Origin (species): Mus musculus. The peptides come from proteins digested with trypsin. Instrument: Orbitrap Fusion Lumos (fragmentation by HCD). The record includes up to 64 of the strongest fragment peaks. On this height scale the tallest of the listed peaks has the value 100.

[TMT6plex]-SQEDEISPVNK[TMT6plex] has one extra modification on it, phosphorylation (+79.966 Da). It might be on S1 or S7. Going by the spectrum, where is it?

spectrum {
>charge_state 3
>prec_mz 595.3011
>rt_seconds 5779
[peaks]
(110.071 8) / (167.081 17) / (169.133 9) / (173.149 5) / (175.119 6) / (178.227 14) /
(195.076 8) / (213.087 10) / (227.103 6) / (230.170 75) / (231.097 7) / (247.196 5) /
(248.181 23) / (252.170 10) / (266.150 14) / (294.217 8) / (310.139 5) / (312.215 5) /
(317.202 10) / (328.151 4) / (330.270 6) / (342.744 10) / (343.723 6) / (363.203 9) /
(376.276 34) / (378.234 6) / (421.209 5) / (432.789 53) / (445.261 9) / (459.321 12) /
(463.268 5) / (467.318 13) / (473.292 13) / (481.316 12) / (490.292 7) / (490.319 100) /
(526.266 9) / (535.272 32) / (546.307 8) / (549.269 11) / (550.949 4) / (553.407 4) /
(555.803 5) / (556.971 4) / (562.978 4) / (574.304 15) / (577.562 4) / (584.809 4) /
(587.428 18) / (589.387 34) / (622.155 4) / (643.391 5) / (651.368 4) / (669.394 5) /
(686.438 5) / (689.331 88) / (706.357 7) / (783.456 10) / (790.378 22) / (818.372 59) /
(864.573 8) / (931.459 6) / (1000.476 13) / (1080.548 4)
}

site: S7 | peptide: [TMT6plex]-SQEDEIS[Phospho]PVNK[TMT6plex]. Supporting ion data: b3 at 574.304, b4 at 689.331 and b5 at 818.372. Fit: S7, not S1.

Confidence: confident
Peak annotations: 376.276 is y1, 490.319 is y2, 589.387 is y3, 686.438 is y4, 343.723 is y4++, 317.202 is b1, 445.261 is b2, 574.304 is b3, 689.331 is b4, 818.372 is b5, 931.459 is b6, 473.292 is y2-NH3, 378.234 is y5-H3PO4++, 1000.476 is b7-H3PO4, 546.307 is a3, 790.378 is a5, 230.170 is intact tag